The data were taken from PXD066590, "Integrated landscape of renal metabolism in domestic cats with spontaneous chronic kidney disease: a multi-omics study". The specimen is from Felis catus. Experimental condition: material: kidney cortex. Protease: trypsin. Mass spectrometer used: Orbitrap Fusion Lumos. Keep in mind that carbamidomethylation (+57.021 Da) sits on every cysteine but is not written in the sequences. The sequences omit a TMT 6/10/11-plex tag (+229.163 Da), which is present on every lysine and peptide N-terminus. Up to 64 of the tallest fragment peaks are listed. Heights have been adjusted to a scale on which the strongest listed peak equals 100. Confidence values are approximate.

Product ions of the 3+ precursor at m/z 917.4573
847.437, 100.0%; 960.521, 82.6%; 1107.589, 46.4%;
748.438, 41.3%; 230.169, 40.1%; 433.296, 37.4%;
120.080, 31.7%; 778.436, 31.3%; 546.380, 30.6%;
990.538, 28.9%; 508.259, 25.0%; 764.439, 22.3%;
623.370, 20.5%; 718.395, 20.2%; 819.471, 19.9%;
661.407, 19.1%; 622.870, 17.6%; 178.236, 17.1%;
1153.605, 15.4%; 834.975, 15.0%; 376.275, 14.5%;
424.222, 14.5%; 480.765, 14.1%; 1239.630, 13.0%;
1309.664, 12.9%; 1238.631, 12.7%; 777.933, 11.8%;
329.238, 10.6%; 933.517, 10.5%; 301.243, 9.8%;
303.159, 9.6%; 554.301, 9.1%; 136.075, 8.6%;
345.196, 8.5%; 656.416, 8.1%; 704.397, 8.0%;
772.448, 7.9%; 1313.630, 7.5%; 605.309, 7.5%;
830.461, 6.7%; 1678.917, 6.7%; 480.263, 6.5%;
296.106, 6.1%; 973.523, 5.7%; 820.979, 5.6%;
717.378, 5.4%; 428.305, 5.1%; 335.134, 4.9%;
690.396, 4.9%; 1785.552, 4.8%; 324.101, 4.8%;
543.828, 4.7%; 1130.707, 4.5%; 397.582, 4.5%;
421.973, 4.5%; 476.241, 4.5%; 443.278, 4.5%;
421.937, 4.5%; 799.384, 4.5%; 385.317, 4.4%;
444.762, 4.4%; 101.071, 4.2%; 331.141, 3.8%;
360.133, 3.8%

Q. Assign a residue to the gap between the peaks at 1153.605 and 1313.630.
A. The spacing comes out at 160.025. That corresponds to cysteine (C) with carbamidomethylation, residue mass 160.031.

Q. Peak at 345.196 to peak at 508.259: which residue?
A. Measured gap 163.063 versus residue mass 163.063: a match to tyrosine (Y).

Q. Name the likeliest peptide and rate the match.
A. {"DYPLELFMAQCYGNASDLGK": "99%"}

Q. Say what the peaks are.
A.
376.275  y1
433.296  y2
546.380  y3
661.407  y4
748.438  y5
819.471  y6
933.517  y7
990.538  y8
1153.605  y9
1313.630  y10
345.196  b1
508.259  b2
605.309  b3
718.395  b4
847.437  b5
960.521  b6
1107.589  b7
1238.631  b8
1309.664  b9
480.263  a2
690.396  a4
296.106  int CY-CO
324.101  int CY
331.141  int MAQ
335.134  int YGN
360.133  int AQC
101.071  Q immonium
120.080  F immonium
136.075  Y immonium
230.169  whole tag
1239.630  b8 isotope

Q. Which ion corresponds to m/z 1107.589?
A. The identity of the m/z 1107.589 peak is b7: the first 7 residues (DYPLELF), charge 1+.

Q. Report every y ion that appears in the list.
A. y1, y2, y3, y4, y5, y6, y7, y8, y9 and y10.

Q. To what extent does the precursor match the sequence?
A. The m/z calculates to 917.4572, so the error is +0.1 ppm.